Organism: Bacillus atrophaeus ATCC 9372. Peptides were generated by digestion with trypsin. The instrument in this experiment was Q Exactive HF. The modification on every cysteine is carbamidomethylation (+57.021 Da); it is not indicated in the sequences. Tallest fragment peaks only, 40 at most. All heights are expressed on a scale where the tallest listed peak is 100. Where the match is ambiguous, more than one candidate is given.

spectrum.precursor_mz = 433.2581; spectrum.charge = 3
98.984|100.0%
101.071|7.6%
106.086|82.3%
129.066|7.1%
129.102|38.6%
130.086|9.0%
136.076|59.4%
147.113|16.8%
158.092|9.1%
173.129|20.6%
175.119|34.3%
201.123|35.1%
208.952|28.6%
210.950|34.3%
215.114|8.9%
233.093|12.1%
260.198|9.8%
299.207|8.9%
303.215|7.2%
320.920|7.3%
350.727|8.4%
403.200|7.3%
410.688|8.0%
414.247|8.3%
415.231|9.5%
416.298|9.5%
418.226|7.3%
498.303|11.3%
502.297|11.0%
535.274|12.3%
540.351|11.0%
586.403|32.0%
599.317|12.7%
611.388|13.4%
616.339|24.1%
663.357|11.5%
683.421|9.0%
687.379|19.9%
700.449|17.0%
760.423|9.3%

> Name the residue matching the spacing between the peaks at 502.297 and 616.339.
With a residue mass of 114.043, asparagine (N) matches the gap of 114.042.

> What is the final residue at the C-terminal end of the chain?
It is lysine (K).

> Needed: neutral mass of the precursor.
The m/z less the proton mass (1.00728), all multiplied by 3, is 1296.752 Da.

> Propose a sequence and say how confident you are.
AKVIAGAANNQLK
How sure: high

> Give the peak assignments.
101.071 = Imm-Q, 129.102 = y1-H2O, 130.086 = y1-NH3, 147.113 = y1, 260.198 = y2, 299.207 = b3, 502.297 = y4, 540.351 = b6, 599.317 = y5-NH3, 611.388 = b7, 616.339 = y5, 687.379 = y6

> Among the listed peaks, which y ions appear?
y1, y2, y4, y5 and y6.

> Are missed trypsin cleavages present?
Missed sites: 1, after K2.

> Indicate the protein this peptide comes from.
Leucine dehydrogenase (BATR1942_10345, A0ABM5LYN3), residues 253 to 265.

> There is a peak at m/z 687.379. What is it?
m/z: 687.379 | Ion: y6 | Description: the last 6 residues (ANNQLK), charge 1+